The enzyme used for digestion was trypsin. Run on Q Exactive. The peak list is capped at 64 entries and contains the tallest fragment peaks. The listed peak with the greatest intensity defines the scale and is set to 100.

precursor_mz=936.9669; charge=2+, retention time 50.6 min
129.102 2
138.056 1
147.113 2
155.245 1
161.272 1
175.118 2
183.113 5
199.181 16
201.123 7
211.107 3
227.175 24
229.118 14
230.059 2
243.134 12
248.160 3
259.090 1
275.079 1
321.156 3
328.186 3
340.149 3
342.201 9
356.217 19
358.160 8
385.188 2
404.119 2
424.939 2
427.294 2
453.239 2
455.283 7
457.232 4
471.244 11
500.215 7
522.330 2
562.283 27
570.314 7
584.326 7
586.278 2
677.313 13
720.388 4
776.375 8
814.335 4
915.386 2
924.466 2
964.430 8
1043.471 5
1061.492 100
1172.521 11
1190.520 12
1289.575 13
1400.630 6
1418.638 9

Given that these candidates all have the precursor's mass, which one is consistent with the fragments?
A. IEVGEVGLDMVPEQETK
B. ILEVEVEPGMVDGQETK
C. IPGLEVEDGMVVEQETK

Choice B (ILEVEVEPGMVDGQETK).

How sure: 0.99
Marked peaks:
| m/z | ion |
|---|---|
| 129.102 | y1-H2O+ |
| 147.113 | y1+ |
| 199.181 | a2+ |
| 201.123 | internal-EV-CO |
| 211.107 | internal-EV-H2O |
| 227.175 | b2+ |
| 229.118 | internal-EV |
| 243.134 | internal-LE |
| 248.160 | y2+ |
| 328.186 | internal-VEV |
| 340.149 | internal-EVE-H2O |
| 342.201 | internal-LEV |
| 356.217 | b3+ |
| 358.160 | internal-EVE |
| 385.188 | internal-PGMV |
| 455.283 | b4+ |
| 471.244 | internal-LEVE |
| 500.215 | internal-PGMVD |
| 562.283 | y5+ |
| 584.326 | b5+ |
| 677.313 | y6+ |
| 776.375 | y7+ |
| 964.430 | y9+ |
| 1043.471 | y10-H2O+ |
| 1061.492 | y10+ |
| 1172.521 | y11-H2O+ |
| 1190.520 | y11+ |
| 1400.630 | y13-H2O+ |
| 1418.638 | y13+ |